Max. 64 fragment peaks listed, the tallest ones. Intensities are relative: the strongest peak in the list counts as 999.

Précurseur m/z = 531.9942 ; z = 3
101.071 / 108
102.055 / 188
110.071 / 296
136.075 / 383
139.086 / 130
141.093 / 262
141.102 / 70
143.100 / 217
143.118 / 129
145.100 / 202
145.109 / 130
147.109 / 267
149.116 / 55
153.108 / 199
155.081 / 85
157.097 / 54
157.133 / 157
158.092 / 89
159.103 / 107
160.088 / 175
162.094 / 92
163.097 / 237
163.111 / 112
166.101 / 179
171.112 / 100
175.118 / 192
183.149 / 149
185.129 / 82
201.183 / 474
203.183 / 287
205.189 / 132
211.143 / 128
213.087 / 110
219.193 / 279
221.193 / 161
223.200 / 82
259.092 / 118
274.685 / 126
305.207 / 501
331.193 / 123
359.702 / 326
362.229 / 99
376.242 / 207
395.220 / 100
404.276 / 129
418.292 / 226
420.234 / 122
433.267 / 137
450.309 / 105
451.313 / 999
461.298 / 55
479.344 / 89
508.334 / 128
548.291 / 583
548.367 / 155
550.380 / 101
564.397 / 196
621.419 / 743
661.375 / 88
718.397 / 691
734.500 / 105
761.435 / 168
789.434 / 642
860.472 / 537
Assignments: y1 +K[+304.2054] at 451.313; y2 +L at 564.397; y3 +G at 621.419; y4 +I at 734.500; b2 +[+304.2054]-AG at 433.267; b3 +D at 548.291; b4 +L at 661.375; b5 +G at 718.397; b6 +A at 789.434; b7 +A at 860.472; a6 at 761.435; cleaved tag at 305.207
Call: [+304.2054]-AGDLGAAIGLK[+304.2054] (confidence 0.99)
PTMs: an iTRAQ 8-plex tag on the N-terminus and an iTRAQ 8-plex tag on K11; Chemical formula: C57[13C]14H124N18[15N]2O20; Mass error: -6.5 ppm; Matched intensity: 39%; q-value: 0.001; Source protein: Elongation factor G (fus, B0JSE1); Species: Microcystis aeruginosa

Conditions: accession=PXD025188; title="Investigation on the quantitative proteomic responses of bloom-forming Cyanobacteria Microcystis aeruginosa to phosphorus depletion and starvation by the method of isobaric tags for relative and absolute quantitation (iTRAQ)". The sample material stems from Microcystis aeruginosa. Sample details: strain: FACHB-905; material: cells; medium: BG-11 with varied phosphorus; time: 7 days; mixed conditions: phosphorus 5.4 mg/L (2 replicates), 0.054 mg/L (3 replicates), 0 mg/L (3 replicates); fraction: SCX fraction 10. Digested with trypsin. Run on Q Exactive HF, fragmented with HCD.